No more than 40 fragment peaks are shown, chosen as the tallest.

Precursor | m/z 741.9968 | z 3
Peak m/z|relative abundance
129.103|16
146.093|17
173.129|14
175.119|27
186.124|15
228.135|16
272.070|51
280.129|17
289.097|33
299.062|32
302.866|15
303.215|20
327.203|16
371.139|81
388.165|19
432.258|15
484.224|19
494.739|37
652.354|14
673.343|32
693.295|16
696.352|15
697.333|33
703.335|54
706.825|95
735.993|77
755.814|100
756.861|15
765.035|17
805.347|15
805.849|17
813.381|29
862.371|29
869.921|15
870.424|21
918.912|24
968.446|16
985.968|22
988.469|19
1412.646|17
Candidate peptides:
1) QC[Carbamidomethyl]VINVPSLC[Carbamidomethyl]GMDHT[Phospho]EKR: 85%
2) QC[Carbamidomethyl]VINVPS[Phospho]LC[Carbamidomethyl]GMDHTEKR: 10%
Theoretical neutral mass: 2222.9636 Da; Precursor mass error: +2.2 ppm; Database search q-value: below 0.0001; Protein: Protein kinase C alpha type (PRKCA, P17252); Position in protein: 142-159; Protein's organism: Homo sapiens; Neutral mass: 2222.969 Da; Residues the ladder does not order: Q1-C2, P7-T15
Fragment annotation (first sequence):
755.81 y12++
706.83 y12-H3PO4++
371.14 b3-NH3
735.99 parent-H2O+++
272.07 b2-NH3
289.10 b2
697.33 b6-NH3
813.38 y14-H3PO4++
862.37 y14++
175.12 y1
918.91 y15++
870.42 y15-H3PO4++ isotope
303.22 y2
388.17 b3
484.22 b4-NH3
805.85 y13++ isotope
1412.65 y12-H3PO4
228.14 internal-IN
327.20 internal-VIN
968.45 y16++
805.35 y13++
869.92 y15-H3PO4++
696.35 b6-H2O
432.26 y3
652.35 y5-H3PO4

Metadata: Source species: Homo sapiens. Recorded for this sample: material: brain tissue, entorhinal cortex; clinical group: Alzheimer's disease (Braak stage III-IV); extract: Fe(III)-IMAC phosphopeptide enrichment. Digestion of the proteins employed trypsin. For these measurements the instrument was Q Exactive HF and fragmentation was done by HCD.